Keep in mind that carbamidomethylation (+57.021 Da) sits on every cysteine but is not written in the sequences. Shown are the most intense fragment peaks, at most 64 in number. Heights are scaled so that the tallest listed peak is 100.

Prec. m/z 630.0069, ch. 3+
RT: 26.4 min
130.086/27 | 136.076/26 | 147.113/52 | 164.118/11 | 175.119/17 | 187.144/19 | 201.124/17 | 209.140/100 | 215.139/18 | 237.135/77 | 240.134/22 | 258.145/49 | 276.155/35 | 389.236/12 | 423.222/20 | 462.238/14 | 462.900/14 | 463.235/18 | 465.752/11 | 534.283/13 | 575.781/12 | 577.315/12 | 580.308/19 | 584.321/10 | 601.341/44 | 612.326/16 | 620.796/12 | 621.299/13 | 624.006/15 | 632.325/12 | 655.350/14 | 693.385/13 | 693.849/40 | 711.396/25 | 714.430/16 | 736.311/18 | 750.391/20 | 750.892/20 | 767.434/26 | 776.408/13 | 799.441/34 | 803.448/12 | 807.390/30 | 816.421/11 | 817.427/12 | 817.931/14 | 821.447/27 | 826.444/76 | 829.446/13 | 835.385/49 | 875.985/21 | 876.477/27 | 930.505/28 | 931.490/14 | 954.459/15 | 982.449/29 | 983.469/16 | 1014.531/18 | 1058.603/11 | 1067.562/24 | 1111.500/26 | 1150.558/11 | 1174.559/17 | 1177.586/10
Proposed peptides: {"HVTLELQHYHQLLEK": "confident, 99%"}
Molecular formula: C86H134N24O24; Explained intensity: 56%; Protein match: Methionine--tRNA ligase, cytoplasmic (MARS1, P56192); Protein positions: 684-698; Measured neutral mass: 1886.999 Da; Order not shown by the fragments: T3-E5, H10-Q11
Identified fragments:
* 130.086 = y1-17
* 136.076 = imm. Y
* 147.113 = y1
* 187.144 = int(TL-28)
* 201.124 = int(VT)
* 209.140 = a2
* 215.139 = int(TL)
* 237.135 = b2
* 258.145 = y2-18
* 276.155 = y2
* 389.236 = y3
* 465.752 = y7^2+
* 534.283 = y8^2+
* 580.308 = b5
* 584.321 = y14^3+
* 621.299 = b10-17^2+
* 624.006 = parent-18^3+
* 693.385 = b6
* 693.849 = b11^2+
* 750.391 = b12^2+
* 750.892 = b12^2+ M+1
* 767.434 = y6
* 803.448 = b7-18
* 817.931 = y13-17^2+
* 821.447 = b7
* 826.444 = y13^2+
* 875.985 = y14^2+
* 930.505 = y7
* 1067.562 = y8

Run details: Taxon: Homo sapiens. Conditions of this sample: run type: fraction series; strain: Hep3B; material: cells; health: hepatocellular carcinoma; method: Q Exactive, data-dependent LC-MS/MS; fraction: fraction 10. Spectra were acquired by HCD fragmentation.